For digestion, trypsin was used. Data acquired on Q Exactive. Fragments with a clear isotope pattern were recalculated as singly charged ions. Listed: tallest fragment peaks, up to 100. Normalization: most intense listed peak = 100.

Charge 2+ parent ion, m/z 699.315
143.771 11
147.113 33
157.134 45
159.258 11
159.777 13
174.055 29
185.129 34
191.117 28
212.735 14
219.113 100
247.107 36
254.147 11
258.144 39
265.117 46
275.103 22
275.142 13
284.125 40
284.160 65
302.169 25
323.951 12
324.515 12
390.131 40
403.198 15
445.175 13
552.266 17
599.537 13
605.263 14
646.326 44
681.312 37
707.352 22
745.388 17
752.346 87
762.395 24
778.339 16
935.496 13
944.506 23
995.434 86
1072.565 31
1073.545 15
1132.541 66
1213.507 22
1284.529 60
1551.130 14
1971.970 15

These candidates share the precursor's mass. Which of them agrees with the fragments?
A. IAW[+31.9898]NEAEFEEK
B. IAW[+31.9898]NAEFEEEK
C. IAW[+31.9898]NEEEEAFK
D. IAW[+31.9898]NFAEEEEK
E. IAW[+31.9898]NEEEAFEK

Option A: IAW[+31.9898]NEAEFEEK. Looking at matched b and y ions, we get 9 for A, 7 for B, 7 for C, 6 for D and 7 for E.

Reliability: 90%
Peak identities:
* 147.113 = y1
* 552.266 = y4
* 681.312 = y5
* 752.346 = y6
* 995.434 = y8
* 1213.507 = y9
* 1284.529 = y10
* 185.129 = b2
* 403.198 = b3
* 258.144 = y2-18
* 157.134 = a2